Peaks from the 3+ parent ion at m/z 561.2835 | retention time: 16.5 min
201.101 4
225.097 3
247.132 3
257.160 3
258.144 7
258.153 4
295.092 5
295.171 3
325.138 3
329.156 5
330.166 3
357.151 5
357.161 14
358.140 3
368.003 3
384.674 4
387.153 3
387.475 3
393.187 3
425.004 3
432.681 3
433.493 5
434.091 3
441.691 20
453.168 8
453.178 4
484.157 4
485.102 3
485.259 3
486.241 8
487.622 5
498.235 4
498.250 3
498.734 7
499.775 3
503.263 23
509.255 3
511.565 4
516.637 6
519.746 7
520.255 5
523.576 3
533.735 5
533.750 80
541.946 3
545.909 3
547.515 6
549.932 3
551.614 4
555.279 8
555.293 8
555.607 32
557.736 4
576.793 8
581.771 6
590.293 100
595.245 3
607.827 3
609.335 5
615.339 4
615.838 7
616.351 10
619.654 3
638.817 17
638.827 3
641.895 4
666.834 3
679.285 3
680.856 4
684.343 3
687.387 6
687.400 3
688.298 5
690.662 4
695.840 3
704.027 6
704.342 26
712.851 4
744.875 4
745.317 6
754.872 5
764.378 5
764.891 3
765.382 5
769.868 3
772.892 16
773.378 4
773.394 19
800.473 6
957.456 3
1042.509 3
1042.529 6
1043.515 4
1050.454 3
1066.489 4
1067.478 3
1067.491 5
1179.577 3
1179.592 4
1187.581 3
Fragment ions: y4 = 503.263, y5 = 616.351, y6 = 687.387, y7 = 800.473, y11^2 = 615.339, y14^2 = 772.892, b4 = 453.178, b8^2 = 441.691, b9^2 = 498.235, b10 = 1066.489, b10^2 = 533.750, b11 = 1179.577, b11^2 = 590.293, b12^2 = 638.817, b13^2 = 704.342, y2-H2O = 257.160, y2-NH3 = 258.144, y4-NH3 = 486.241, y9-NH3^2 = 485.259, y14-NH3^2 = 764.378, b6-NH3 = 679.285, b8-H2O^2 = 432.681, parent-H2O^3 = 555.279, parent-NH3^3 = 555.607, internal-PMQ = 357.161, y14^2+i = 773.394, b10+i = 1067.491
Peptide call: HGEESRADIAIPMQK
Probability: 99%
Precursor mass error: +2.0 ppm | Bonds covered: 8 of 14 | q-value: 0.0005 | Residues the ladder does not order: G2-E4, S5-D8, Q14-K15

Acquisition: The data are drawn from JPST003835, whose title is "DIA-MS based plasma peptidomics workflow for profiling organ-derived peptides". The sample derives from Mus musculus. Sample conditions: material: plasma; extract: endogenous peptide extract. A protease was not used on the sample before the peptides were measured. Instrument: timsTOF HT.